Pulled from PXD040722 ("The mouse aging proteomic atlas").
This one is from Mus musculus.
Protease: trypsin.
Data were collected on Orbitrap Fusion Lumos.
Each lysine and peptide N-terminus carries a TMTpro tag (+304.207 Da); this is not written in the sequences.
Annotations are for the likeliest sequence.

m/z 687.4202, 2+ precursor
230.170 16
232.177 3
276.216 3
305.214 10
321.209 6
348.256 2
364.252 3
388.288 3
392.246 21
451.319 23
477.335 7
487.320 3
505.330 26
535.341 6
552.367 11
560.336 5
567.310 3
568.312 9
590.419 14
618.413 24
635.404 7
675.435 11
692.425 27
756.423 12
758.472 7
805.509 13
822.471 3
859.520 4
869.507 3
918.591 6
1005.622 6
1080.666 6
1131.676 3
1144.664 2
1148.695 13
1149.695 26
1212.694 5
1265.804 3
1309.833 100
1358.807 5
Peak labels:
ion	m/z
y1 +K	451.319
y2 +T	552.367
y4 +GM(ox)	756.423
y5 +I	869.507
b1 +S	392.246
b2 +L	505.330
b3 +I	618.413
b4 +G	675.435
b5 +M(ox)	822.471
y2-NH3	535.341
y3-CH4SO	635.404
y4-CH4SO	692.425
y5-CH4SO	805.509
y6-CH4SO	918.591
b2-H2O	487.320
b5-CH4SO	758.472
b6-CH4SO	859.520
a1	364.252
a2	477.335
a3	590.419
cleaved tag	305.214
Match: SLIGM(ox)TK [99%]
Mods: oxidation on M5
Formula: C48[13C]14H110N10[15N]4O17S
Bond coverage: 6 of 6
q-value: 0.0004
Source protein: Sorting nexin-1 (Snx1, Q9WV80)
Location: 215-221